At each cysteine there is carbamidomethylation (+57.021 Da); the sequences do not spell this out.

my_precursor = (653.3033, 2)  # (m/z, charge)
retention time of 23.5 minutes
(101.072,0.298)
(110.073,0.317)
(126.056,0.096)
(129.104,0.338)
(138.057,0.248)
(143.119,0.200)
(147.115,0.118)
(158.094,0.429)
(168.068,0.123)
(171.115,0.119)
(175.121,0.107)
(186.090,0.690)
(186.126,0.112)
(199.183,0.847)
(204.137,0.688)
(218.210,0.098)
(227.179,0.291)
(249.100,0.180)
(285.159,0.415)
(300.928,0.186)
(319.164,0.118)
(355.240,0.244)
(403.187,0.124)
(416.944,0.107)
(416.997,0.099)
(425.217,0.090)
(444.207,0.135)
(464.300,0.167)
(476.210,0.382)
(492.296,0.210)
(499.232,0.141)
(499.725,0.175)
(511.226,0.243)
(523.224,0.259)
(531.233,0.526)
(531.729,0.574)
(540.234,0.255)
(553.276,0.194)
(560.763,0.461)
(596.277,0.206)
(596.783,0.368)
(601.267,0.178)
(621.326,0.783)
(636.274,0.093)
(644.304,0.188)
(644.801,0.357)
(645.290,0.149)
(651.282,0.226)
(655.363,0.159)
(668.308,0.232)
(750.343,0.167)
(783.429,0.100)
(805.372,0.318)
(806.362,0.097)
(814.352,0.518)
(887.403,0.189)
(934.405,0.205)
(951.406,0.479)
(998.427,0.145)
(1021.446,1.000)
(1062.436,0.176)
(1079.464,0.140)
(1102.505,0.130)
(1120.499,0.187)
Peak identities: y1 175.121; y3 425.217; y4 553.276; y5 668.308; y6 805.372; y6^2 403.187; y7 934.405; y8 1021.446; y8^2 511.226; y9 1120.499; y9^2 560.763; y10^2 596.277; b2 186.090; b3 285.159; y5-NH3 651.282; y9-H2O 1102.505; a2 158.094; p-H2O^2 644.304; p-NH3^2 644.801; Imm-Q 101.072; Imm-H 110.073
Putative peptide: NAVSEHDQYSR - 99%
Mods: none
Molecular formula: C53H80N18O21
Error: +13.4 ppm
Matched intensity: 37%
Backbone bonds with an ion: 9 of 10
Organism: Carnobacterium maltaromaticum
Observed mass: 1304.592 Da

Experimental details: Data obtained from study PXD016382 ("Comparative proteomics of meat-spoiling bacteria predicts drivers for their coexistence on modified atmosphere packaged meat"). Sample conditions: material: bacterial cells; medium: meat simulation medium; time: exponential growth phase. Digestion enzyme: trypsin. The mass spectrometer used was Q Exactive HF-X, with HCD as the fragmentation method.